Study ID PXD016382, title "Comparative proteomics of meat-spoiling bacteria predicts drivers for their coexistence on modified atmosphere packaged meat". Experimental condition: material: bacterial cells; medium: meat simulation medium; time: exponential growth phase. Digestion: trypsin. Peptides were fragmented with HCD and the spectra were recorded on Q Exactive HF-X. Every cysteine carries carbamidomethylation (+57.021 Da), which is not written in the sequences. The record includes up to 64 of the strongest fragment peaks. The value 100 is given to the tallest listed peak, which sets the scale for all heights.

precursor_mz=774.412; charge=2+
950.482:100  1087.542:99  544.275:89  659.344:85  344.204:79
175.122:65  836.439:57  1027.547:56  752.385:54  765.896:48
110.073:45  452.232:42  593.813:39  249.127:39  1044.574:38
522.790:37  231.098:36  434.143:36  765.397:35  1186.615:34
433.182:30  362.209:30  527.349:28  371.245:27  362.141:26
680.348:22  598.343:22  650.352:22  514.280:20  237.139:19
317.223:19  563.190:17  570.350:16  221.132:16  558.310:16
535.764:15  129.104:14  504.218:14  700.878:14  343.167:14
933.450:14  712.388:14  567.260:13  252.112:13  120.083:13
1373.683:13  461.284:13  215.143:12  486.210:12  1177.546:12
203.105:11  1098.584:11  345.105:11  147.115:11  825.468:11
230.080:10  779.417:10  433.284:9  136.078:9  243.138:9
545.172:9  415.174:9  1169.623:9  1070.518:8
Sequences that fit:
#1 FTIVHNGVIDNYR - 99%
Chemical formula: C70H106N20O20
Theoretical neutral mass: 1546.7892 Da
Explained intensity: 63%
Cleavages seen: 11 of 12
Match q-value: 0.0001
Protein: Glutamine--fructose-6-phosphate aminotransferase [isomerizing] (glmS, A0A2X0QFP9)
Species: Brochothrix thermosphacta
Measured neutral mass: 1546.809 Da
Stretches of unproven order: N11-Y12
Ions assigned: 110.073: H immonium, 120.083: F immonium, 136.078: Y immonium, 175.122: y1, 215.143: TI internal, 221.132: a2, 230.080: DN internal, 237.139: VH internal, 249.127: b2, 252.112: HN internal, 343.167: IDN internal, 344.204: b3-H2O, 362.209: b3, 433.284: a4, 452.232: y3, 461.284: b4, 535.764: y9-NH3^2+, 544.275: y9^2+, 567.260: y4, 570.350: a5, 593.813: y10^2+, 598.343: b5, 650.352: y11^2+, 680.348: y5, 700.878: y12^2+, 712.388: b6, 752.385: b7-NH3, 765.896: precursor-NH3^2+, 779.417: y6, 836.439: y7, 933.450: y8-NH3, 950.482: y8, 1070.518: y9-NH3, 1087.542: y9, 1186.615: y10